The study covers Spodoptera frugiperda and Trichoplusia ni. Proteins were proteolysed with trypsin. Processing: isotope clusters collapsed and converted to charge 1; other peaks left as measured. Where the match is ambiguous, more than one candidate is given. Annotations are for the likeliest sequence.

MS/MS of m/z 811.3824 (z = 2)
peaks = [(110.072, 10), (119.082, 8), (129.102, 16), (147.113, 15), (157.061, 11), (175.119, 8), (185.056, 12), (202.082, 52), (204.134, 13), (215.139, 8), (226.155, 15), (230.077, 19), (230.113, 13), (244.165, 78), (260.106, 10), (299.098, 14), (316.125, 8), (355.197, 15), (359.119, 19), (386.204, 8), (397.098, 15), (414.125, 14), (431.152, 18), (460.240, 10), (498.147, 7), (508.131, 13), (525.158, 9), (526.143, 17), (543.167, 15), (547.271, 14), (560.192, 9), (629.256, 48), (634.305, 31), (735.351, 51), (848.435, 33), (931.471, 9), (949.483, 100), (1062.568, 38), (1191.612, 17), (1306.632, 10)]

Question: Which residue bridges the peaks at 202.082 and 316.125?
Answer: The separation is 114.043, consistent with asparagine (N) at residue mass 114.043.

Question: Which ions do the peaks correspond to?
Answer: y1 +K = 147.113, y2 +P = 244.165, y4 +SE = 460.240, y5 +S = 547.271, y6 +S = 634.305, y7 +T = 735.351, y8 +L = 848.435, y9 +T = 949.483, y10 +I = 1062.568, y11 +E = 1191.612, y12 +D = 1306.632, b2 +SN = 202.082, b3 +N = 316.125, b4 +D = 431.152, b5 +E = 560.192, y1-H2O = 129.102, y2-H2O = 226.155, y3-H2O = 355.197, y9-H2O = 931.471, b2-NH3 = 185.056, b3-NH3 = 299.098, b4-NH3 = 414.125, b5-NH3 = 543.167, IT internal = 215.139, ND internal = 230.077, NDE internal = 359.119

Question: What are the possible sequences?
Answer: SNNDEITLTSSSEPK - 99%

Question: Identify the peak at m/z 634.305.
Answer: Assignment for m/z 634.305: y6, i.e. the last 6 residues (SSSEPK), charge 1+.